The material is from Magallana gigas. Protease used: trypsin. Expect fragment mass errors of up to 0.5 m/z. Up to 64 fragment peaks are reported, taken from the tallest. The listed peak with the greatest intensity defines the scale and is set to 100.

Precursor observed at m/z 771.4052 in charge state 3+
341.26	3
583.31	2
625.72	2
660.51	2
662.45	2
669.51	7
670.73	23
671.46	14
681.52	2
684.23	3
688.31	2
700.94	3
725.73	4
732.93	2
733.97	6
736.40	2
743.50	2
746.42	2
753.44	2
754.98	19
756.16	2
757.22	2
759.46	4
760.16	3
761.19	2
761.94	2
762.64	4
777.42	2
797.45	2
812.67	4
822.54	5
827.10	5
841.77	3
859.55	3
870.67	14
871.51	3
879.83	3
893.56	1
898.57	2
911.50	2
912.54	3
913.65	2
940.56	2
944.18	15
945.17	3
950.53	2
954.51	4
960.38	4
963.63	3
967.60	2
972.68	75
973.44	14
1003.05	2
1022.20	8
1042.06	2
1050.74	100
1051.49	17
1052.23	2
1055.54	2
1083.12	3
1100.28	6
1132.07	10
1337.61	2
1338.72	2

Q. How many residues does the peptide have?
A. Length: 21 residues.

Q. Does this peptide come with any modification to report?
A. No, nothing to report.

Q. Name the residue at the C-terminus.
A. K, lysine.

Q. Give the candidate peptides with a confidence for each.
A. IVGVGFSTTLPHYYPFTLDGK
Posterior probability: 99%

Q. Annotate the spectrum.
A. 669.51 (y11++), 725.73 (y12++), 827.10 (y14++), 870.67 (y15++), 940.56 (y8+), 944.18 (y16++), 963.63 (y17-H2O++), 972.68 (y17++), 1022.20 (y18++), 1050.74 (y19++), 1100.28 (y20++), 1337.61 (y11+), 1338.72 (y11+ isotope)